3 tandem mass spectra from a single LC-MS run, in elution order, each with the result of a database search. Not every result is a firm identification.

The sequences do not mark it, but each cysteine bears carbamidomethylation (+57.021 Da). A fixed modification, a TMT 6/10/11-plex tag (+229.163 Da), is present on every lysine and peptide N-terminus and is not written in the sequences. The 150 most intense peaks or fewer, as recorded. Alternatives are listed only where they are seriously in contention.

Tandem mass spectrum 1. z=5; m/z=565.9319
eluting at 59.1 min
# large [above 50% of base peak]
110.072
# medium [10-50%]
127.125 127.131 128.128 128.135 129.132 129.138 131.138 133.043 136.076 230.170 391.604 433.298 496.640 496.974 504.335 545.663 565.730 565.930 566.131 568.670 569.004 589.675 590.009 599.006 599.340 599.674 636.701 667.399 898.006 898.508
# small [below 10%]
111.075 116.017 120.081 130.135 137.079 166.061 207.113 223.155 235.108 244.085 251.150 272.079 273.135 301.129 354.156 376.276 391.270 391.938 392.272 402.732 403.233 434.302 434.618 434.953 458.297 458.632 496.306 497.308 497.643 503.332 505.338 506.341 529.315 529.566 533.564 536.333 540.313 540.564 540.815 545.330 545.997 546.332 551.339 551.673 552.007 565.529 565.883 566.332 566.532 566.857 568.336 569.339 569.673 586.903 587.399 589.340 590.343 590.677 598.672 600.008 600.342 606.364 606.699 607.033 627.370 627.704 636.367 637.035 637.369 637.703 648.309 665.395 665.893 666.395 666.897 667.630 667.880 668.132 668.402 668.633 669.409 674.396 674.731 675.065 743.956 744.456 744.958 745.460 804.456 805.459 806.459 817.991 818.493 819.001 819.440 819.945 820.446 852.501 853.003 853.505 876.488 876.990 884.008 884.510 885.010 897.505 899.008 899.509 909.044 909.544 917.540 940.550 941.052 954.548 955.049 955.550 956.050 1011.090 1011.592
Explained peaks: {"110.072": "imm(H)", "111.075": "imm(H) 13C", "120.081": "imm(F)", "127.125": "tag reporter", "127.131": "tag reporter", "128.128": "tag reporter", "128.135": "tag reporter", "129.132": "tag reporter", "129.138": "tag reporter", "130.135": "tag reporter", "131.138": "tag reporter", "133.043": "imm(C(cam))", "136.076": "imm(Y)", "137.079": "imm(Y) 13C", "207.113": "int. YA-CO", "223.155": "int. IH-CO", "230.170": "cleaved tag", "235.108": "int. YA", "251.150": "int. IH", "273.135": "int. HY-CO", "301.129": "int. HY", "376.276": "y1", "391.604": "b4³⁺", "391.938": "b4³⁺ 13C", "392.272": "b4³⁺ 13C2", "402.732": "y5²⁺", "403.233": "y5²⁺ 13C", "433.298": "y2", "434.302": "y2 13C", "434.618": "b5³⁺", "434.953": "b5³⁺ 13C", "458.297": "b6³⁺", "458.632": "b6³⁺ 13C", "496.640": "b7³⁺", "496.974": "b7³⁺ 13C", "497.308": "b7³⁺ 13C2", "497.643": "b7³⁺ 13C3", "504.335": "y3", "505.338": "y3 13C", "506.341": "y3 13C2", "545.663": "b8³⁺", "545.997": "b8³⁺ 13C", "546.332": "b8³⁺ 13C2", "565.730": "p⁵⁺", "565.930": "p⁵⁺ 13C", "566.131": "p⁵⁺ 13C2", "566.332": "p⁵⁺ 13C3", "586.903": "b4²⁺", "587.399": "b4²⁺ 13C", "599.006": "b9³⁺", "599.340": "b9³⁺ 13C", "599.674": "b9³⁺ 13C2", "600.008": "b9³⁺ 13C3", "636.701": "b10³⁺", "637.035": "b10³⁺ 13C", "637.369": "b10³⁺ 13C2", "637.703": "b10³⁺ 13C3", "667.399": "y4", "674.396": "b11³⁺", "674.731": "b11³⁺ 13C", "675.065": "b11³⁺ 13C2", "744.456": "b7²⁺", "744.958": "b7²⁺ 13C", "745.460": "b7²⁺ 13C2", "804.456": "y5", "805.459": "y5 13C", "806.459": "y5 13C2", "817.991": "b8²⁺", "818.493": "b8²⁺ 13C", "819.001": "b8²⁺ 13C2", "898.006": "b9²⁺", "898.508": "b9²⁺ 13C", "899.008": "b9²⁺ 13C2", "899.509": "b9²⁺ 13C3", "917.540": "y6", "954.548": "b10²⁺", "955.049": "b10²⁺ 13C", "955.550": "b10²⁺ 13C2", "956.050": "b10²⁺ 13C3", "1011.090": "b11²⁺", "1011.592": "b11²⁺ 13C"}
Candidate: KLKDEADFCIIHYAGK selected as M+1 (99%)
Modified residues: only the fixed ones; Molecular formula: C118[13C]16H214N26[15N]4O33S; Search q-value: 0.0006; Source protein: Myosin-9 (MYH9, A0A669EBV6)

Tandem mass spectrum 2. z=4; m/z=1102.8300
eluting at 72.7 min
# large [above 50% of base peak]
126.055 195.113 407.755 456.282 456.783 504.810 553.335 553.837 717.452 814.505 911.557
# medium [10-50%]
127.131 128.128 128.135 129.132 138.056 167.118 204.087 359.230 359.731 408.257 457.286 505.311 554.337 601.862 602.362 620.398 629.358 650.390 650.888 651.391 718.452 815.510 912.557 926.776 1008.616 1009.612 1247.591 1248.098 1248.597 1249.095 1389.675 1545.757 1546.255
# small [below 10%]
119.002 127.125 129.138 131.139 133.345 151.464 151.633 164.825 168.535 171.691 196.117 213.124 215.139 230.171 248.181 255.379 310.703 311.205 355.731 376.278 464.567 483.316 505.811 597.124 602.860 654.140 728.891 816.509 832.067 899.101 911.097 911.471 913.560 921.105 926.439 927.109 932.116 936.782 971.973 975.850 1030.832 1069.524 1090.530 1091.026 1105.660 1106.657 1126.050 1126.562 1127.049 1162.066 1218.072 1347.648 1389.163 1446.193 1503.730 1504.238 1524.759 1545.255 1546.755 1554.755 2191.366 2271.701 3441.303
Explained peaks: {"127.125": "tag reporter", "127.131": "tag reporter", "128.128": "tag reporter", "128.135": "tag reporter", "129.132": "tag reporter", "129.138": "tag reporter", "131.139": "tag reporter", "167.118": "int. PP-CO", "195.113": "int. PP", "196.117": "int. PP 13C", "215.139": "int. TI", "230.171": "cleaved tag", "310.703": "y3²⁺", "311.205": "y3²⁺ 13C", "359.230": "y4²⁺", "359.731": "y4²⁺ 13C", "376.278": "y1", "407.755": "y5²⁺", "408.257": "y5²⁺ 13C", "456.282": "y6²⁺", "456.783": "y6²⁺ 13C", "457.286": "y6²⁺ 13C2", "504.810": "y7²⁺", "505.311": "y7²⁺ 13C", "505.811": "y7²⁺ 13C2", "553.335": "y8²⁺", "553.837": "y8²⁺ 13C", "554.337": "y8²⁺ 13C2", "601.862": "y9²⁺", "602.362": "y9²⁺ 13C", "602.860": "y9²⁺ 13C2", "620.398": "y3", "629.358": "b3", "650.390": "y10²⁺", "650.888": "y10²⁺ 13C", "651.391": "y10²⁺ 13C2", "717.452": "y4", "718.452": "y4 13C", "814.505": "y5", "815.510": "y5 13C", "816.509": "y5 13C2", "832.067": "b20³⁺", "911.471": "b5-H2O", "911.557": "y6", "912.557": "y6 13C", "913.560": "y6 13C2", "932.116": "b23³⁺", "1008.616": "y7", "1009.612": "y7 13C", "1090.530": "b16²⁺", "1091.026": "b16²⁺ 13C", "1105.660": "y8", "1106.657": "y8 13C", "1126.050": "b17²⁺", "1126.562": "b17²⁺ 13C", "1247.591": "b20²⁺", "1248.098": "b20²⁺ 13C", "1248.597": "b20²⁺ 13C2", "1249.095": "b20²⁺ 13C3", "1389.163": "b23-NH3²⁺", "1389.675": "b23-NH3²⁺ 13C", "1545.255": "b26-H2O²⁺", "1545.757": "b26-NH3²⁺", "1546.255": "b26-NH3²⁺ 13C", "1546.755": "b26-NH3²⁺ 13C2"}
Candidate: RQDWNAQQNLQCAVTHAAGN[Deamidated]AQTIVTPPPPPPPPFK selected as M+2 (30%); else RQDWNAQQN[Deamidated]LQCAVTHAAGNAQTIVTPPPPPPPPFK selected as M+2 (25%); else RQDWN[Deamidated]AQQNLQCAVTHAAGNAQTIVTPPPPPPPPFK selected as M+2 (10%); else RQDWNAQQNLQ[Deamidated]CAVTHAAGNAQTIVTPPPPPPPPFK selected as M+2 (10%)

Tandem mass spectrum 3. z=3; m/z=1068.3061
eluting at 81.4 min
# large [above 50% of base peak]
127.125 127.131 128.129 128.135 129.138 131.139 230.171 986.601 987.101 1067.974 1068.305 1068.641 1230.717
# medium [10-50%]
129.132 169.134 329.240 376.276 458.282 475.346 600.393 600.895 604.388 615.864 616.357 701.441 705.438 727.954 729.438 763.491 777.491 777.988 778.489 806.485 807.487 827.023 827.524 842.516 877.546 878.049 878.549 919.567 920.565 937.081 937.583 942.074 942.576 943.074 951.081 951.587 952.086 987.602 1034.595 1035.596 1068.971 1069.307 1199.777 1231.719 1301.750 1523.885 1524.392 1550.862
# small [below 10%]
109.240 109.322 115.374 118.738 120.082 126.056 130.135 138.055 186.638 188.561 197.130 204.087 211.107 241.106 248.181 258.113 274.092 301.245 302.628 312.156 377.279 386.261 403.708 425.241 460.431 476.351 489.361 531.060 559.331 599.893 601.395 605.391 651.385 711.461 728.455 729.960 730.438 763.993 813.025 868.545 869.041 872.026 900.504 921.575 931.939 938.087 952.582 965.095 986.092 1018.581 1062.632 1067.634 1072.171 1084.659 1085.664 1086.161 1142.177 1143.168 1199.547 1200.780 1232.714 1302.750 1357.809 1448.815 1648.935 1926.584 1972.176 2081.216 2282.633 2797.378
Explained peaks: {"120.082": "imm(F)", "127.125": "tag reporter", "127.131": "tag reporter", "128.129": "tag reporter", "128.135": "tag reporter", "129.132": "tag reporter", "129.138": "tag reporter", "130.135": "tag reporter", "131.139": "tag reporter", "169.134": "int. PV-CO", "197.130": "int. PV", "230.171": "cleaved tag", "301.245": "a1", "312.156": "int. PVN[Deamidated]", "329.240": "b1", "376.276": "y1", "377.279": "y1 13C", "425.241": "int. PVN[Deamidated]L", "458.282": "b2", "475.346": "y2", "476.351": "y2 13C", "559.331": "b3", "600.393": "b7²⁺", "600.895": "b7²⁺ 13C", "601.395": "b7²⁺ 13C2", "604.388": "y3", "605.391": "y3 13C", "615.864": "y9²⁺", "616.357": "b4", "651.385": "y10²⁺", "701.441": "a5", "705.438": "y4", "727.954": "b10²⁺", "728.455": "b10²⁺ 13C", "729.438": "b5", "730.438": "b5 13C", "777.491": "b11²⁺", "777.988": "b11²⁺ 13C", "778.489": "b11²⁺ 13C2", "806.485": "y5", "807.487": "y5 13C", "827.023": "b12²⁺", "827.524": "b12²⁺ 13C", "842.516": "b6", "868.545": "b13-H2O²⁺", "869.041": "b13-NH3²⁺", "877.546": "b13²⁺", "878.049": "b13²⁺ 13C", "878.549": "b13²⁺ 13C2", "919.567": "y6", "920.565": "y6 13C", "921.575": "y6 13C2", "942.074": "b14-H2O²⁺", "942.576": "b14-H2O²⁺ 13C", "943.074": "b14-H2O²⁺ 13C2", "951.081": "b14²⁺", "951.587": "b14²⁺ 13C", "952.086": "b14²⁺ 13C2", "952.582": "b14²⁺ 13C3", "986.601": "b15²⁺", "987.101": "b15²⁺ 13C", "987.602": "b15²⁺ 13C2", "1034.595": "y7", "1035.596": "y7 13C", "1067.974": "p³⁺", "1068.305": "p³⁺ 13C", "1068.641": "p³⁺ 13C2", "1068.971": "p³⁺ 13C3", "1084.659": "b17²⁺", "1142.177": "b18²⁺", "1199.777": "b7", "1200.780": "b7 13C", "1230.717": "y9", "1231.719": "y9 13C", "1232.714": "y9 13C2", "1301.750": "y10", "1302.750": "y10 13C", "1448.815": "y11", "1648.935": "y13", "1972.176": "b15"}
Candidate: VETGILKPGTVVTFAPVN[Deamidated]LTTEVK selected as M+1 (90%)
Modified residues: deamidation on N18; Molecular formula: C139[13C]12H252N29[15N]3O42

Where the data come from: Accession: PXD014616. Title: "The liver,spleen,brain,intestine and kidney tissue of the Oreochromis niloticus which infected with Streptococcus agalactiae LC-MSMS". Species of origin: Oreochromis niloticus niloticus. Recorded for this sample: fraction: 5. Enzymatic digestion was performed using trypsin. How were the spectra acquired? On Q Exactive, using HCD.